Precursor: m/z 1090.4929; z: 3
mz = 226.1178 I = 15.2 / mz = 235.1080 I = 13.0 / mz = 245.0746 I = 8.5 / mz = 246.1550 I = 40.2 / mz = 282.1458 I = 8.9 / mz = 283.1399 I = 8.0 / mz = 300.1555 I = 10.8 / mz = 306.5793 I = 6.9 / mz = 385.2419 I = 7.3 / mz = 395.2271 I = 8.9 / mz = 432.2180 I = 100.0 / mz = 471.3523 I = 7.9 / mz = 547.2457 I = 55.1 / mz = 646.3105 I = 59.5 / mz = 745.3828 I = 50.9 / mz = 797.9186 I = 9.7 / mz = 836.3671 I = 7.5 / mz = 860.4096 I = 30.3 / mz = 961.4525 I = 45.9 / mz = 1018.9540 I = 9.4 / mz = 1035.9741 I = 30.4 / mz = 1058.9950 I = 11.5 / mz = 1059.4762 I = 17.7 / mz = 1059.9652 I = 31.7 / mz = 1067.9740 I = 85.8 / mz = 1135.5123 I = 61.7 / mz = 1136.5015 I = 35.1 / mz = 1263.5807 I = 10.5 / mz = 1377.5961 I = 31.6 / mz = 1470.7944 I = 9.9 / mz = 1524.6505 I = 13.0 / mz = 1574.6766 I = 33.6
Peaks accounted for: 246.1550 y2, 432.2180 y4, 547.2457 y5, 646.3105 y6, 745.3828 y7, 860.4096 y8, 961.4525 y9, 1377.5961 y12, 1524.6505 y13, 1067.9740 y19^2, 235.1080 b2, 1135.5123 b10, 1574.6766 y14-64, 1035.9741 y19-64^2, 1059.4762 y19-17^2, 226.1178 internal PQ, 245.0746 internal DE, 283.1399 internal PQG, 300.1555 internal ALD
Proposed sequence: YALDEMPTTLPQGTINM[Oxidation]NQC[Propionamide]TDVVDGEAR 0.35; else something unlisted 0.65
Neutral mass: 3268.457 Da

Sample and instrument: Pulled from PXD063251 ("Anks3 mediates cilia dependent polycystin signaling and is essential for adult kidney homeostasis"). Source species: Mus musculus. The sample: strain: Pkd1 flox/flox; Pax8rtTA; TetOCre; material: primary kidney cell culture; extract: anti-Anks3 immunoprecipitate, 75 kDa gel band. The sample was digested using trypsin. MS/MS acquired on Q Exactive Plus.